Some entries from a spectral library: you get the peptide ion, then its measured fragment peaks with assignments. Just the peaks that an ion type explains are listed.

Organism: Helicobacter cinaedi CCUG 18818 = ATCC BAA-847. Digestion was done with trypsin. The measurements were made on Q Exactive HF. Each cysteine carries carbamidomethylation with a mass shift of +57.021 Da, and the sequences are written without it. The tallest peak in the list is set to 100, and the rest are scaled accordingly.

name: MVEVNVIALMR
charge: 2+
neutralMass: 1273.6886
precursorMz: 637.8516
productMz: [203.121, 1044.586, 816.476, 915.543, 603.364, 231.116, 360.159, 490.281, 702.433, 175.119, 104.053, 1026.575, 325.150, 442.228, 289.133, 306.159, 343.163, 419.243]
abundance: [100, 80, 69, 48, 46, 40, 28, 23, 22, 16, 12, 8, 8, 7, 7, 6, 6, 6]
ann: ["a2", "y9", "y7", "y8", "y5", "b2", "b3", "y4", "y6", "y1", "M immonium", "y9-18", "EVN-18 internal", "VEVN internal", "y2-17", "y2", "EVN internal", "y3"]
Confidence: high

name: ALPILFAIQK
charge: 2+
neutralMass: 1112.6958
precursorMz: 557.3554
productMz: [183.149, 719.444, 211.144, 157.133, 606.361, 832.526, 542.333, 929.578, 332.197, 465.294, 324.228, 275.171, 258.145, 459.292, 388.255, 257.161, 445.282, 185.128, 129.102, 147.113, 471.296, 242.149, 120.081, 655.415, 261.160, 130.086, 282.182, 395.265, 702.417, 627.420, 219.113, 101.071, 233.164, 313.188, 227.175]
abundance: [100, 93, 46, 41, 35, 25, 23, 20, 20, 19, 18, 18, 16, 15, 12, 11, 11, 10, 9, 9, 8, 7, 7, 7, 5, 5, 5, 4, 3, 3, 3, 3, 2, 2, 2]
ann: ["LP-28 internal", "y6", "LP internal", "a2", "y5", "y7", "PILFA internal", "y8", "LFA internal", "y8(2+)", "LPI internal", "y2", "y2-17", "y4", "y3", "y2-18", "ILFA internal", "b2", "y1-18", "y1", "PILF internal", "IQ internal", "F immonium", "b6", "LF internal", "y1-17", "b3", "b4", "y6-17", "a6", "FA internal", "Q immonium", "LF-28 internal", "AIQ internal", "IL internal"]
Confidence: high

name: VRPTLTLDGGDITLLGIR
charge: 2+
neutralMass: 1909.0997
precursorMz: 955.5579
productMz: [1014.594, 896.520, 239.150, 785.524, 1654.937, 1125.588, 256.177, 175.119, 946.555, 1129.619, 1343.753, 1242.700, 661.358, 328.196, 345.224, 670.362, 1452.794, 827.969, 1321.712, 441.281, 158.092, 197.129, 1456.830, 1565.892, 1735.997, 458.309, 171.113, 672.433, 781.496, 199.108, 1339.723, 1238.669, 271.175, 641.345, 143.118, 563.300, 181.097, 571.390, 413.241, 215.138, 437.252, 567.361]
abundance: [100, 89, 75, 57, 47, 44, 40, 30, 23, 17, 16, 11, 10, 9, 8, 7, 7, 7, 6, 6, 6, 5, 5, 5, 5, 5, 4, 4, 4, 4, 4, 4, 4, 4, 4, 4, 3, 3, 3, 3, 3, 3]
ann: ["y10", "b8", "b2-17", "y7", "y16", "b11", "b2", "y1", "prec-18(2+)", "y11", "y13", "y12", "b13-18(2+)", "y3-17", "y3", "b13(2+)", "b14", "y16(2+)", "b13-18", "y4-17", "y1-17", "TL-18 internal", "y14", "b15", "b17", "y4", "LG internal", "y6", "b7", "PT internal", "b13", "b12", "y2-17", "PTLTLD internal", "LG-28 internal", "b11(2+)", "PT-18 internal", "y5", "PTLT internal", "TL internal", "b4-17", "b5"]
Confidence: high

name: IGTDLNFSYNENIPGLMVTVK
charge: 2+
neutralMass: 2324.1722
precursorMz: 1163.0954
productMz: [844.496, 347.228, 387.187, 498.276, 1564.799, 577.339, 1314.708, 446.297, 399.205, 597.288, 268.165, 957.579, 147.113, 1071.626, 1477.778, 599.323, 228.134, 1200.668, 369.175, 274.102, 761.382, 359.192, 246.182, 826.492, 129.103, 1711.888, 472.279, 744.364, 482.258, 200.138, 743.374, 256.094, 1481.694, 690.417, 614.320, 343.160, 171.112, 830.401, 130.087, 1464.656, 262.118, 500.273, 183.113, 201.123, 1368.603]
abundance: [100, 15, 14, 14, 13, 13, 12, 11, 11, 10, 9, 9, 9, 8, 7, 7, 7, 6, 6, 5, 5, 5, 5, 5, 4, 4, 4, 4, 4, 4, 4, 4, 3, 3, 3, 3, 3, 3, 3, 3, 3, 3, 3, 3, 3]
ann: ["y8", "y3", "b4", "PGLMV internal", "y14", "y5", "y12", "y4", "PGLM internal", "b6-17", "IPG internal", "y9", "y1", "y10", "y13", "PGLMVT internal", "LN internal", "y11", "b4-18", "GTD internal", "b7", "a4", "y2", "y8-18", "y1-18", "y15", "a5", "b7-17", "b5-18", "LN-28 internal", "b7-18", "GTD-18 internal", "b13", "y6", "b6", "DLN internal", "b2", "b8-18", "y1-17", "b13-17", "NF internal", "b5", "VT-18 internal", "VT internal", "b12"]
Confidence: high

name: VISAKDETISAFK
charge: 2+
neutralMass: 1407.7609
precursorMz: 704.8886
productMz: [185.165, 129.102, 1196.616, 910.449, 598.811, 213.160, 147.113, 120.081, 294.181, 1038.552, 452.252, 655.356, 130.086, 795.421, 519.776, 1109.578, 300.192, 666.380, 282.181, 402.199, 365.218, 892.442, 200.140, 201.124, 565.337, 1178.598, 555.298, 844.432, 353.217, 287.171, 514.278, 590.289]
abundance: [100, 93, 73, 53, 39, 39, 36, 35, 33, 29, 29, 21, 21, 18, 18, 16, 15, 14, 11, 11, 10, 9, 9, 9, 9, 8, 8, 8, 7, 6, 5, 5]
ann: ["a2", "y1-18", "y11", "y8", "y11(2+)", "b2", "y1", "F immonium", "y2", "y9", "y4", "y12(2+)", "y1-17", "y7", "y9(2+)", "y10", "b3", "y6", "b3-18", "SAKD internal", "y3", "y8-18", "AK internal", "IS internal", "y5", "y11-18", "y10(2+)", "b8", "b4-18", "SAK internal", "b10-17(2+)", "y11-17(2+)"]
Confidence: high